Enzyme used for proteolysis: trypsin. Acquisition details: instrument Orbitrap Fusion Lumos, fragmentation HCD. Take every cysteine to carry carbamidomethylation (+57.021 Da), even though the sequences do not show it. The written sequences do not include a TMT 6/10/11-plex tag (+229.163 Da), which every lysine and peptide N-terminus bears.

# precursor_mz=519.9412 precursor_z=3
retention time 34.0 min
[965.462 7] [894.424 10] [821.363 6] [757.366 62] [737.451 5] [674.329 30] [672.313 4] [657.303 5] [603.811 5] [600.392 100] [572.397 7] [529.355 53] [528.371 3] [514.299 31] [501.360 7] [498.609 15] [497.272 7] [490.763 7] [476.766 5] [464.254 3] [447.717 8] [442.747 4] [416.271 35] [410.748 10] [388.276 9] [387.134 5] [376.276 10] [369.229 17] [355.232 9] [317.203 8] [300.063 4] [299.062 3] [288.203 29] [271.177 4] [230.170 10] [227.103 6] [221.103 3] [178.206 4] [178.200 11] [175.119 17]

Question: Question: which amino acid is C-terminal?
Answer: Arginine, i.e. R.

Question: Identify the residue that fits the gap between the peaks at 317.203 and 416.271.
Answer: The distance between the peaks is 99.068, which fits the residue mass of valine (V), 99.068.

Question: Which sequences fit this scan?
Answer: SVIAHM[Oxidation]CPEIR
Probability correct: 99%
Close rivals: none

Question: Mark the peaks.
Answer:
175.119: y1
227.103: internal PE
230.170: whole tag
271.177: y2-NH3
288.203: y2
317.203: b1
369.229: b5++
387.134: internal CPE
388.276: a2
416.271: b2
442.747: b6++
497.272: y4-NH3
498.609: precursor-CH4SO+++
501.360: a3
514.299: y4
529.355: b3
572.397: a4
600.392: b4
657.303: y5-NH3
674.329: y5
737.451: b5
757.366: y6-CH4SO
821.363: y6
894.424: y7-CH4SO
965.462: y8-CH4SO

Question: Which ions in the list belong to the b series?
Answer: b1, b2, b3, b4, b5 and b6.